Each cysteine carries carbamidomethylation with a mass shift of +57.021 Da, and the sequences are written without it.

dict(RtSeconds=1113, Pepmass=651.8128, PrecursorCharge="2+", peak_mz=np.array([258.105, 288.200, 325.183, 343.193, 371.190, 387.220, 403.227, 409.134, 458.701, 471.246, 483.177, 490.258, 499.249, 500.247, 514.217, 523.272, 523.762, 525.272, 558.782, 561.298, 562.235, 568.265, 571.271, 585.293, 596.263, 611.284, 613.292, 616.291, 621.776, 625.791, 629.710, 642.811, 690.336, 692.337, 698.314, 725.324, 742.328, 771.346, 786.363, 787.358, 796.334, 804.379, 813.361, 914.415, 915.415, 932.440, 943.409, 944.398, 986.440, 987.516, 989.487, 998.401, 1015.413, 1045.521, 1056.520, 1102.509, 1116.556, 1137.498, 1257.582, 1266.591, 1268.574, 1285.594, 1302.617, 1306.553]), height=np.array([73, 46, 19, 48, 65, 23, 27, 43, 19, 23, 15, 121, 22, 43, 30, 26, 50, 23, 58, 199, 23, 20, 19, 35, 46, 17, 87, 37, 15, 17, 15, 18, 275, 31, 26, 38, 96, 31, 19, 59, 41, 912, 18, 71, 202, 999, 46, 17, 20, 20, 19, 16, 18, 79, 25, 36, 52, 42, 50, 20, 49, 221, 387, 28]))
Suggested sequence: ADALQNEASDLR - 99%
Chemical formula: C52H87N17O22
Precursor error: -7.8 ppm
Matched intensity: 79%
Bonds covered: 10 of 11
Protein: Large ribosomal subunit protein uL4m (PDIGIT_LOCUS5420, A0A9W4UCC9)
Position in protein: 443-454
Species: Periconia digitata
Stretches of unproven order: L11-R12
Fragment ions:
932.440	y8
804.379	y7
1302.617	precursor
690.336	y6
915.415	y8-NH3
561.298	y5
490.258	y4
742.328	b7
613.292	b6
1045.521	y9
258.105	b3
914.415	y8-H2O
371.190	b4
787.358	y7-NH3
558.782	y10(2+)
1116.556	y10
343.193	a4
596.263	b6-NH3
288.200	y2
796.334	b8-NH3
616.291	y11(2+)
585.293	a6
403.227	y3
523.272	y9(2+)
499.249	b5
786.363	y7-H2O
642.811	precursor-H2O(2+)
1015.413	b10
813.361	b8
998.401	b10-NH3

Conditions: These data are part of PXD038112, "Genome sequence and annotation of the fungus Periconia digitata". Taxonomy: Periconia digitata. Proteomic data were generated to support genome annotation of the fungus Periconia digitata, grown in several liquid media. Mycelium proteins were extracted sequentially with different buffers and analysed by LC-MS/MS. Recorded for this sample: strain: Y3 (CNCM I-4278); material: mycelium. The proteins had been digested by trypsin. The mass spectrometer used for acquisition was timsTOF Pro.